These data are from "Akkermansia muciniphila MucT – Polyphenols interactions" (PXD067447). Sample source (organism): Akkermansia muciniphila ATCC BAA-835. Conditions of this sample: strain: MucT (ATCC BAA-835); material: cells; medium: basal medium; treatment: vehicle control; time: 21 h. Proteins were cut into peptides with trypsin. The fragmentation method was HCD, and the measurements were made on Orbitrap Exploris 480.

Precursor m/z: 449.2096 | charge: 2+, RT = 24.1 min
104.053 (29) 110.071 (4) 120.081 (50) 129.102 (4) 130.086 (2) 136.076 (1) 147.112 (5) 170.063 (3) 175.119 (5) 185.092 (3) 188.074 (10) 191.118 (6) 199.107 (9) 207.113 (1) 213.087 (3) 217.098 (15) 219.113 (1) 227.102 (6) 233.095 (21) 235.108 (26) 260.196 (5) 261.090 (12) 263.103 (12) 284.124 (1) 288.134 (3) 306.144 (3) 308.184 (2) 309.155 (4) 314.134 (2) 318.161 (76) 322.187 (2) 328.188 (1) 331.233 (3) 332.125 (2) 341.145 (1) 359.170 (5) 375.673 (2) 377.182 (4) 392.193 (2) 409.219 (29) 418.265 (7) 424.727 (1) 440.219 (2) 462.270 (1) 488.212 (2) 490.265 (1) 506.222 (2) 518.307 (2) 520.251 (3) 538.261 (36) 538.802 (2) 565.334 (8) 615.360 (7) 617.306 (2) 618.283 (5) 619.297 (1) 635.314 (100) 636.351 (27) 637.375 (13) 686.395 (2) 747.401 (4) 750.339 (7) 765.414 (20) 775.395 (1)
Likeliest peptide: FDPESFR
Probability: 0.99
Mods: none
Monoisotopic mass: 896.4028 Da
Precursor error: +2.0 ppm
Matched intensity: 61%
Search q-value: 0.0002
Protein's organism: Akkermansia muciniphila
Observed mass: 896.405 Da
Order not fixed by the main ion series: none
What each peak is:
m/z 635.314: y5
m/z 318.161: y5 2+
m/z 120.081: imm(F)
m/z 538.261: y4
m/z 409.219: y3
m/z 235.108: a2
m/z 263.103: b2
m/z 199.107: int. PE-CO
m/z 750.339: y6
m/z 227.102: int. PE
m/z 175.119: y1
m/z 618.283: y5-NH3
m/z 309.155: y5-H2O 2+
m/z 520.251: y4-H2O
m/z 185.092: int. DP-CO
m/z 213.087: int. DP
m/z 392.193: y3-NH3
m/z 314.134: int. PES
m/z 617.306: y5-H2O
m/z 375.673: y6 2+
m/z 322.187: y2
Further peaks fit a co-eluting peptide: MEAFSALK (2+, m/z 448.73): y1 147.112, y2 260.196, b2 261.090, y3 331.233, b3 332.125, y4 418.265, y5 565.334, y7 765.414